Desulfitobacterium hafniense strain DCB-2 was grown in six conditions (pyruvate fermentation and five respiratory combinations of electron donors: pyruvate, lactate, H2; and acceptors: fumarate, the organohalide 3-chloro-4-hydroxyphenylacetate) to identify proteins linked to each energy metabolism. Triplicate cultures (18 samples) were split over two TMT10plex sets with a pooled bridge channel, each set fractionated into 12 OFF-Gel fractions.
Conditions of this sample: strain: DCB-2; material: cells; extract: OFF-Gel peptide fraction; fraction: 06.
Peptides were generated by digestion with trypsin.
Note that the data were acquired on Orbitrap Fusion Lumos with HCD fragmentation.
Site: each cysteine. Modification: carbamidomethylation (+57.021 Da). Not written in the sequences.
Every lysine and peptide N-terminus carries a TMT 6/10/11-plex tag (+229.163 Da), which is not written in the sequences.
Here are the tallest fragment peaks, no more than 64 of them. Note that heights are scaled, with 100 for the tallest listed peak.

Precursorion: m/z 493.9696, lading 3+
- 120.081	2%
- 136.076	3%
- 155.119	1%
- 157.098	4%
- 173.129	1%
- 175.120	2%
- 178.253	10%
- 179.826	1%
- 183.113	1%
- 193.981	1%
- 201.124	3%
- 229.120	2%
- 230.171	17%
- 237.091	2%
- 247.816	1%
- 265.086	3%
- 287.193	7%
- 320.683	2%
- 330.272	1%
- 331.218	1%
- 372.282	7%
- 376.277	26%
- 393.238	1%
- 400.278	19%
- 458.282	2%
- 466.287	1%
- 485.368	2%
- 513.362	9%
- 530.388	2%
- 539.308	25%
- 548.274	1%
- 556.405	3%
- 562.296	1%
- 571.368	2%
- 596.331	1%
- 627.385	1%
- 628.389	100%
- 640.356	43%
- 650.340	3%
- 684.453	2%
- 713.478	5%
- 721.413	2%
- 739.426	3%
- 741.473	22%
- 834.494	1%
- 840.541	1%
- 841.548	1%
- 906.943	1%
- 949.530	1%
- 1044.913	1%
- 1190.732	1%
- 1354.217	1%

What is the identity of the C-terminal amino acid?
It is lysine (K).

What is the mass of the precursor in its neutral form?
1478.887 Da; that is (m/z − 1.00728) times 3.

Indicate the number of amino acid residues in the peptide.
9 residues.

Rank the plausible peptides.
GIIDLVTM(+31.99)K 0.90

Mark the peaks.
b(4) 628.389 | y(3) 640.356 | y(1) 376.277 | y(2) 539.308 | b(5) 741.473 | b(2) 400.278 | whole tag 230.171 | b(3) 513.362 | a(2) 372.282 | b(1) 287.193 | a(5) 713.478 | internal TM(+31.99) 265.086 | internal VT 201.124 | y(4) 739.426 | internal TM(+31.99)-CO 237.091 | y(3)(2+) 320.683 | y(4)-H2O 721.413 | internal ID 229.120 | a(3) 485.368 | b(6) M+1 841.548 | b(6) 840.541 | y(6)-H2O 949.530 | internal VT-H2O 183.113 | y(5)-H2O 834.494 | internal VT-CO 173.129

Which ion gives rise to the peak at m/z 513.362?
Ion: b(3). m/z: 513.362. Corresponds to the first 3 residues (GII), charge 1+.